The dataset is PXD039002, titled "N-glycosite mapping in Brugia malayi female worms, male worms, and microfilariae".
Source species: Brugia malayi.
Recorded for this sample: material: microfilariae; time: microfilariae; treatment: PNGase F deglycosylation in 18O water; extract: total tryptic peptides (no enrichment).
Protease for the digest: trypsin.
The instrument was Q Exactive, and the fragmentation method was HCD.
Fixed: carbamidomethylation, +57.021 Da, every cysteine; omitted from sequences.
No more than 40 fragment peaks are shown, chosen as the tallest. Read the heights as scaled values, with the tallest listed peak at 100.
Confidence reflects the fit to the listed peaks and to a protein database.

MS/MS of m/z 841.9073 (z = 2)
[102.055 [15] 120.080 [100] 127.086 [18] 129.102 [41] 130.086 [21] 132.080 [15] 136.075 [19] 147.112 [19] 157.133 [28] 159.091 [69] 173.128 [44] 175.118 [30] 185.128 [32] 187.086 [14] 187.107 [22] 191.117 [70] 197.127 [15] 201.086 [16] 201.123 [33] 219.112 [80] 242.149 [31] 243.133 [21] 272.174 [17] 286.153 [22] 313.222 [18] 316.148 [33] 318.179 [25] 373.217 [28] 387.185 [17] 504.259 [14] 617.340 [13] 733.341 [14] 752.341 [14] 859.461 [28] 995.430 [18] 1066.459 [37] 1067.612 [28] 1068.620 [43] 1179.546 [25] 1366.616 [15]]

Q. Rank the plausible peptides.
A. AFVWLAQDFAEEEK - very strong

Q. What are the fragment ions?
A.
m/z 102.055: imm(E)
m/z 120.080: imm(F)
m/z 129.102: y1-H2O
m/z 130.086: y1-NH3
m/z 147.112: y1
m/z 157.133: internal LA-CO
m/z 159.091: imm(W)
m/z 185.128: internal LA
m/z 191.117: a2
m/z 201.086: internal AE
m/z 219.112: b2
m/z 286.153: internal VW
m/z 318.179: b3
m/z 387.185: y3-H2O
m/z 504.259: b4
m/z 617.340: b5
m/z 752.341: y6
m/z 995.430: y8
m/z 1066.459: y9
m/z 1179.546: y10

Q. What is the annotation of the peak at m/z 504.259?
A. Ion b4 is the peak at m/z 504.259: the first 4 residues (AFVW), charge 1+.

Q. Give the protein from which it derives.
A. BMA-NPP-9, isoform f (Bma-npp-9, A0A1I9G0Y7), residues 515 to 528; it is shared, with other genes numbering 1.

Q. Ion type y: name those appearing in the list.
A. y1, y6, y8, y9 and y10.